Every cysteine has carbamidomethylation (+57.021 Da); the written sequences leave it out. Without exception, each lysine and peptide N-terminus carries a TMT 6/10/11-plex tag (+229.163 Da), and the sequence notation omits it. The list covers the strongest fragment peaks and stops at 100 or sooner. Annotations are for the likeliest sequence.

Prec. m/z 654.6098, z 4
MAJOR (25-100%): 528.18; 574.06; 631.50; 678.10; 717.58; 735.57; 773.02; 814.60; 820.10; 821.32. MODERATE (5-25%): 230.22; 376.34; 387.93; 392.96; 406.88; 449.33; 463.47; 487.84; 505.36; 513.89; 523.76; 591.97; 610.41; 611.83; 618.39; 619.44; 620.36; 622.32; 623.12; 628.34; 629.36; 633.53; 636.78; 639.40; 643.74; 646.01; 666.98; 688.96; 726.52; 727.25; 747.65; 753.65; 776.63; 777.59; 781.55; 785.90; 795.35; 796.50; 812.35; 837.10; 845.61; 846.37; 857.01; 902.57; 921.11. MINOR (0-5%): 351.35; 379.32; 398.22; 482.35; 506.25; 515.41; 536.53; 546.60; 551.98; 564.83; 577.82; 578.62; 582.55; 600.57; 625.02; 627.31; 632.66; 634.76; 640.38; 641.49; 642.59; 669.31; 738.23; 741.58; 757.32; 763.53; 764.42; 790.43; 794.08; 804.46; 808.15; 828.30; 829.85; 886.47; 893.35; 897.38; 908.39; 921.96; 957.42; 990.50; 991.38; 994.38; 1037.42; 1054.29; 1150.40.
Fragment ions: 376.34 [y1 +K], 505.36 [y2 +E], 618.39 [y3 +L], 387.93 [y4(2+) +R], 487.84 [y6(2+) +AE], 574.06 [y8(2+) +TA], 631.50 [y9(2+) +D], 688.96 [y10(2+) +D], 717.58 [y11(2+) +G], 781.55 [y12(2+) +Q], 846.37 [y13(2+) +E], 902.57 [y14(2+) +L], 627.31 [b3 +RLQ], 406.88 [b5(2+) +GQ], 463.47 [b6(2+) +L], 528.18 [b7(2+) +E], 591.97 [b8(2+) +Q], 678.10 [b10(2+) +GD], 735.57 [b11(2+) +D], 785.90 [b12(2+) +T], 747.65 [b18(3+)], 622.32 [y9-18(2+)], 837.10 [y13-18(2+)], 506.25 [y2 M+1], 619.44 [y3 M+1]
Candidate: RLQGQLEQGDDTAAERLEK - 99%
Molecular formula: C104[13C]8H189N31[15N]2O38 | Calculated mass: 2614.4080 Da | Matched intensity: 50% | Bond coverage: 14 of 18 | Species: Homo sapiens | Observed mass: 2614.410 Da | Order not shown by the fragments: R1-Q3, G4-Q5, A14-E15

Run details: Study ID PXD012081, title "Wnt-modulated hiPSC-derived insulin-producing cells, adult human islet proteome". The sample was taken from Homo sapiens. The sample: run type: fraction series; material: hiPSC-derived pancreatic endocrine cells and adult pancreatic islets (mixed in TMT pool); extract: basic pH reversed-phase peptide fraction. Digestion enzyme: trypsin. Mass spectrometer: Orbitrap Fusion. Fragmentation method: CID. MS2 resolution: low (0.5 m/z tolerance).